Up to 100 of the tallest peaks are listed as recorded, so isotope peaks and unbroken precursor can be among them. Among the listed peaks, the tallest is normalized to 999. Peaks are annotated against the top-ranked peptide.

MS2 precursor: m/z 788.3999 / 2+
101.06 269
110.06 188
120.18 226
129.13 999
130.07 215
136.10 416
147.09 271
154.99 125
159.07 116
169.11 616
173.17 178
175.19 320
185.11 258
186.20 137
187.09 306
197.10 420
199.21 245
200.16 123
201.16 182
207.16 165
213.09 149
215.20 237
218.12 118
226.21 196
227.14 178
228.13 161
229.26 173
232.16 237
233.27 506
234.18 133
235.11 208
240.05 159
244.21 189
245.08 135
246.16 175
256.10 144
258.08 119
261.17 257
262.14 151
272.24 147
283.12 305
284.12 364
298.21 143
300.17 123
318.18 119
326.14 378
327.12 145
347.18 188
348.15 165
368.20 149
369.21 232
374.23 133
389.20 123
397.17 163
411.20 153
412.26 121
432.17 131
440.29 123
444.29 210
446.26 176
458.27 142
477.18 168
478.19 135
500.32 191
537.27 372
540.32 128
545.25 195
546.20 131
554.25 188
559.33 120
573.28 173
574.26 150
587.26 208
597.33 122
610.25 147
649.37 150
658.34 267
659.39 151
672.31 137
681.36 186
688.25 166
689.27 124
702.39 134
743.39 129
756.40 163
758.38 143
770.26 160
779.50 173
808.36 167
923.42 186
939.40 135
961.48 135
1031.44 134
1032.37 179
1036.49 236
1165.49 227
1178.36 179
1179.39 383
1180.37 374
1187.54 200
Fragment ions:
Imm-F: 120.18
a2: 187.09
b2-H2O: 197.10
b2: 215.20
y2: 218.12
a3: 284.12
y3: 347.18
b4: 411.20
y4: 446.26
b5: 540.32
precursor-H2O(2+): 779.50
y7: 808.36
y8: 923.42
y9: 1036.49
y10: 1165.49
Call: (+42.01)-ATPVELDFSQVEKA (fairly confident, 85%) or another sequence or form (doubtful, 15%)
Molecular formula: C70H110N16O25
Theoretical neutral mass: 1574.7828 Da
Precursor mass error: +1.5 ppm
Bonds covered: 8 of 13
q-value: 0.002
Measured neutral mass: 1574.785 Da
Residues the ladder does not order: A1-T2, P3-V4, F8-Q10, K13-A14

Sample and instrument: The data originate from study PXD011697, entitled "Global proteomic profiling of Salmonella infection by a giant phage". In terms of species, the sample is from Salmonella phage SPN3US. Experimental condition: material: cells; medium: M9CA medium with glucose. Protease used: trypsin. Recorded on Orbitrap Fusion Lumos. MS2 resolution: low (0.5 m/z tolerance).